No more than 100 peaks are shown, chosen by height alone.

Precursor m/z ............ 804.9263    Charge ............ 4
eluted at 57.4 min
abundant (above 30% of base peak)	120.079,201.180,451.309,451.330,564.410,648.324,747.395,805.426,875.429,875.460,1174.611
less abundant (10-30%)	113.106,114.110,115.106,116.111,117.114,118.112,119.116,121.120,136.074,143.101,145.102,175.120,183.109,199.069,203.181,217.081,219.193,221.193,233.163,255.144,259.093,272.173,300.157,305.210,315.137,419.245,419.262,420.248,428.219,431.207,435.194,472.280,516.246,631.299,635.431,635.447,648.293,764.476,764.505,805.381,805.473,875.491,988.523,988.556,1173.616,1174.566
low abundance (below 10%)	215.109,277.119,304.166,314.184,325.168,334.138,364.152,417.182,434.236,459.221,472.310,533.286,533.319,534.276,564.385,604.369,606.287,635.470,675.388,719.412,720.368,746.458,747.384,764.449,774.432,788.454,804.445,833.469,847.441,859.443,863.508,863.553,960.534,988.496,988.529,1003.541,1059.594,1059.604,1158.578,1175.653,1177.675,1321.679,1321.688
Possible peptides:
#1 (+304.21)-NNDVQLADFIESEFLGEQVEAIK(+304.21) (very high, 99%)
PTMs: an iTRAQ 8-plex tag on the N-terminus and an iTRAQ 8-plex tag on K23; Formula: C129[13C]14H226N34[15N]2O47; Precursor mass error: -1.6 ppm; Cleavages seen: 14 of 22; Stretches of unproven order: N2-D3, I10-E13, F14-L15, G16-Q18, I22-K23
Explained peaks: [(113.106, "reporter ion"), (114.110, "reporter ion"), (115.106, "reporter ion"), (116.111, "reporter ion"), (117.114, "reporter ion"), (118.112, "reporter ion"), (119.116, "reporter ion"), (121.120, "reporter ion"), (300.157, "int. LAD"), (364.152, "int. SEF"), (419.262, "b1"), (428.219, "int. QLAD"), (564.410, "y2"), (631.299, "b3-NH3"), (635.447, "y3"), (648.324, "b3"), (719.412, "y10++"), (746.458, "y4-H2O"), (747.395, "b4"), (764.476, "y4"), (863.553, "y5"), (875.460, "b5"), (988.529, "b6"), (1059.594, "b7"), (1174.611, "b8"), (1177.675, "y8"), (1321.679, "b9")]

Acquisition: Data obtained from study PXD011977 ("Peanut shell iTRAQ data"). Species sampled: Arachis hypogaea. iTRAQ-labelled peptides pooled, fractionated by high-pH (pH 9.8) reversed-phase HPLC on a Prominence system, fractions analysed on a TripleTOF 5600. Recorded for this sample: run type: fraction series; material: shell; extract: high-pH reversed-phase peptide fraction; itraq channels: mixed treatment conditions. Digestion: trypsin. Measured on TripleTOF 5600.